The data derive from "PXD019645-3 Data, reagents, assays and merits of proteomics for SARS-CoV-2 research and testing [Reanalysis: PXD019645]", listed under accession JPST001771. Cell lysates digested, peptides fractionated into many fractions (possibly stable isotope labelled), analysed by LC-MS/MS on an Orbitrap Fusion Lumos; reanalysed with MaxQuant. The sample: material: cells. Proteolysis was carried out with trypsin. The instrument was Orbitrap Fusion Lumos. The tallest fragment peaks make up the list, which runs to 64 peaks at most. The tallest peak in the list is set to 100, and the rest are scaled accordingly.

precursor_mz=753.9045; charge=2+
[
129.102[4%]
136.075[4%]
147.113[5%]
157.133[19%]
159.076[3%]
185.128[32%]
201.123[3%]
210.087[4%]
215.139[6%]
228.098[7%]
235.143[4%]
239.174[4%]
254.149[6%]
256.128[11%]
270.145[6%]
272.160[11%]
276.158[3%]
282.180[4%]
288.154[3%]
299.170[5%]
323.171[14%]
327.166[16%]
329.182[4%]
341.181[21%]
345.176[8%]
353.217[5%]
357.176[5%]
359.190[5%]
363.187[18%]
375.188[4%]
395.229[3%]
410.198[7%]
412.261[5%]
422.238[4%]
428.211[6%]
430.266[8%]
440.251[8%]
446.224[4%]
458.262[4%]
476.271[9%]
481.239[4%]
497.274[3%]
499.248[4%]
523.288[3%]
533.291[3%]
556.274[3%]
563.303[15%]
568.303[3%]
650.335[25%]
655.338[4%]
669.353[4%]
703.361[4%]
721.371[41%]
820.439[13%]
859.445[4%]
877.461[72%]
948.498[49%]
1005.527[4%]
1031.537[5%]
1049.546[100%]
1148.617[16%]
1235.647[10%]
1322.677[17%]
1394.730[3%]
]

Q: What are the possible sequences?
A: IASSVTAGVASSLSEK (99%)

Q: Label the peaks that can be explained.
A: 147.113 is y1 | 276.158 is y2 | 363.187 is y3 | 476.271 is y4 | 563.303 is y5 | 650.335 is y6 | 721.371 is y7 | 820.439 is y8 | 877.461 is y9 | 948.498 is y10 | 1049.546 is y11 | 1148.617 is y12 | 1235.647 is y13 | 1322.677 is y14 | 185.128 is b2 | 272.160 is b3 | 359.190 is b4 | 458.262 is b5 | 1031.537 is b12 | 129.102 is y1-H2O | 345.176 is y3-H2O | 703.361 is y7-H2O | 859.445 is y9-H2O | 254.149 is b3-H2O | 341.181 is b4-H2O | 440.251 is b5-H2O | 669.353 is b8-H2O | 157.133 is a2 | 430.266 is a5 | 159.076 is internal AS | 201.123 is internal VT | 270.145 is internal SVT-H2O | 288.154 is internal SVT | 299.170 is internal AGVA | 329.182 is internal VTAG | 375.188 is internal SSVT

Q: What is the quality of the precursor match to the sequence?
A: Error in ppm: +0.5 (calculated m/z 753.9041).